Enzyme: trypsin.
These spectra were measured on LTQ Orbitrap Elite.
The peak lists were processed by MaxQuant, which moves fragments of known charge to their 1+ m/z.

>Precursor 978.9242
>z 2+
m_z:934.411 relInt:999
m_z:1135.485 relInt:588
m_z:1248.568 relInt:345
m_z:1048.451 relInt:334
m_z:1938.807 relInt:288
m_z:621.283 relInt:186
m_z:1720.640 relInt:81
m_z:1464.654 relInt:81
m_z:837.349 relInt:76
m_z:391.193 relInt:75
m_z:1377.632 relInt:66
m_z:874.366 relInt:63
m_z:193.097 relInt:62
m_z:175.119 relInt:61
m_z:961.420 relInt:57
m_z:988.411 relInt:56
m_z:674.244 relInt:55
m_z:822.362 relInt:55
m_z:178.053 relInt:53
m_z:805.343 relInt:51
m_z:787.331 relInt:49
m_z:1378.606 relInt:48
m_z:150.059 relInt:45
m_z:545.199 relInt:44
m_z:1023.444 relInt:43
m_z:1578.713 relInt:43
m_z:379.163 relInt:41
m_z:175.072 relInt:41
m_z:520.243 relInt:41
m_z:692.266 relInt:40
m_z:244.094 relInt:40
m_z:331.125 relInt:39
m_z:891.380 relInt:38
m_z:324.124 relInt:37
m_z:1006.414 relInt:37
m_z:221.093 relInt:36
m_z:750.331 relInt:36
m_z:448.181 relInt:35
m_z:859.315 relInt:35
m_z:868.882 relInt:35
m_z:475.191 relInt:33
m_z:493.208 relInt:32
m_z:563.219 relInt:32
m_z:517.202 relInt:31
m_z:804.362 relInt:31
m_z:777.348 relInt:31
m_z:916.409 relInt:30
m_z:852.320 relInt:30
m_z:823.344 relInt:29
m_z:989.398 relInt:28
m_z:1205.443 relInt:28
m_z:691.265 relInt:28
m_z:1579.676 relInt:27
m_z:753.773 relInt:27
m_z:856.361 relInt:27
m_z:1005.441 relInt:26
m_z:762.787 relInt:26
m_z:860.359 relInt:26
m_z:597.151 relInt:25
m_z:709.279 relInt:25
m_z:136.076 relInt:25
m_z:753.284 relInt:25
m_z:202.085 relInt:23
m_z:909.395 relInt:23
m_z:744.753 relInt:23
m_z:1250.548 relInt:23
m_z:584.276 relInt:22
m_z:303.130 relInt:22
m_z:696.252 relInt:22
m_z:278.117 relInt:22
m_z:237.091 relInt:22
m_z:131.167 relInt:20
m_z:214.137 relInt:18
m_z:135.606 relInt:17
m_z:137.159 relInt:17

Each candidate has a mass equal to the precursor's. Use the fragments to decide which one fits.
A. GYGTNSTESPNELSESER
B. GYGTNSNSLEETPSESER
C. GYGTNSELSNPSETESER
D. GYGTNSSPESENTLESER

C. Compare the matched b and y ions: 11 for A, 13 for B, 22 for C and 11 for D.

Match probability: 99%
Peak assignments: {"y1": 175.12, "y3": 391.19, "y4": 520.24, "y5": 621.28, "y6": 750.33, "y7": 837.35, "y8": 934.41, "y9": 1048.45, "y10": 1135.49, "y11": 1248.57, "y12": 1377.63, "y13": 1464.65, "y14": 1578.71, "y16 2+": 868.88, "b2": 221.09, "b3": 278.12, "b4": 379.16, "b5": 493.21, "b7": 709.28, "b8": 822.36, "b9": 909.40, "b10": 1023.44, "y8-H2O": 916.41, "y16-NH3 2+": 860.36, "b5-H2O": 475.19, "b6-NH3": 563.22, "b7-H2O": 691.27, "b7-NH3": 692.27, "b8-H2O": 804.36, "b8-NH3": 805.34, "b9-H2O": 891.38, "b10-H2O": 1005.44, "b10-NH3": 1006.41, "a2": 193.10, "internal TNS": 303.13, "internal NSE": 331.13, "Y immonium": 136.08}